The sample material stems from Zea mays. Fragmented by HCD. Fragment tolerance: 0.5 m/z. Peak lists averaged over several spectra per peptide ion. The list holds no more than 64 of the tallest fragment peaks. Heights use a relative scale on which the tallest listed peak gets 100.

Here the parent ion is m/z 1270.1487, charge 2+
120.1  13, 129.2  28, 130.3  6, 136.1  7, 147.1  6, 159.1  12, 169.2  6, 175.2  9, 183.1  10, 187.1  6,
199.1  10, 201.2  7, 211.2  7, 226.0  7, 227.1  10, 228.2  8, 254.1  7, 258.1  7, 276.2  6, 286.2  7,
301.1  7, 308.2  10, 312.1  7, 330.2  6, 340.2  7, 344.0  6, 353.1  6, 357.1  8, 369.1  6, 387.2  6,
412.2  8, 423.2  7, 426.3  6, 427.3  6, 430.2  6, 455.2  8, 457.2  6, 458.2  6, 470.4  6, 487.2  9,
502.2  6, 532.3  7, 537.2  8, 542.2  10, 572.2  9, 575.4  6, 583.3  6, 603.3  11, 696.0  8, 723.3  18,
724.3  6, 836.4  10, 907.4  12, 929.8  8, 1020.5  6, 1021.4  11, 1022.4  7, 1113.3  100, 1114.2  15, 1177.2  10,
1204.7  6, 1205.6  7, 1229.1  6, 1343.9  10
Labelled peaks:
ion	m/z
y1	147.1
y2	276.2
y3	423.2
y4	537.2
y6	723.3
y7	836.4
y8	907.4
y9	1020.5
y11	1204.7
y11(2+)	603.3
y20(2+)	1113.3
y21(2+)	1177.2
b2	187.1
b4	412.2
y2-H2O	258.1
b2-H2O	169.2
a2	159.1
Imm-F	120.1
y6 13C	724.3
Possible sequences:
* SVKPPIFSC[Carbamidomethyl]FGDIALAIGENFEK (99%)
Mods: carbamidomethylation on C9
Molecular formula: C117H179N27O34S
Intensity explained: 42%
Bonds covered: 12 of 22
Order not fixed by the main ion series: S1-V2, P5-D12, I13-A14, G18-E19